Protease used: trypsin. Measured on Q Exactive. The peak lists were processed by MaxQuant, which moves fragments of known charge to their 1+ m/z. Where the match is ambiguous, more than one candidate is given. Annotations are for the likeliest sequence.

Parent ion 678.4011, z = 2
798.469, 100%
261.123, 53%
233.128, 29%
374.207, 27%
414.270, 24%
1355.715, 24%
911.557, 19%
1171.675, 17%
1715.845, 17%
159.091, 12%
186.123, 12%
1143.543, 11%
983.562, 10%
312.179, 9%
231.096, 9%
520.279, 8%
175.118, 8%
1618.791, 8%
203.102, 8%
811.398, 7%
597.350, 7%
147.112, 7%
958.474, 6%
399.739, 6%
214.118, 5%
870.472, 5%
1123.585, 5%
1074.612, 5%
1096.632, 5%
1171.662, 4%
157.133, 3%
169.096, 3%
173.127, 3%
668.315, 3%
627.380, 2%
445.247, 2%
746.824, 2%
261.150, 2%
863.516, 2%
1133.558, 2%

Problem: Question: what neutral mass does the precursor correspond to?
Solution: A neutral mass of 1354.788 Da follows from (m/z − 1.00728) × 2.

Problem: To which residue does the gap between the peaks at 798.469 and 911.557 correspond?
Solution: Gap of 113.088 observed, consistent with residue mass 113.084 for leucine or isoleucine (L/I).

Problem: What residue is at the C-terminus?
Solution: Lysine, written K.

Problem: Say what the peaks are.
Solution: 147.112 (y1), 414.270 (y4), 798.469 (y8), 399.739 (y8^2), 911.557 (y9), 1074.612 (y10), 1171.675 (y11), 445.247 (b4), 597.350 (y6-NH3), 157.133 (a2), 374.207 (internal PYL)

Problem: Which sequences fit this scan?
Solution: LAPYLPSVTPGLK
ID confidence: 0.99
Also possible: n/a

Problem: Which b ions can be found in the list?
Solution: b4.

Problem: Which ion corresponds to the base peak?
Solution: The ion at m/z 798.469 is y8, corresponding to the last 8 residues (PSVTPGLK), charge 1+.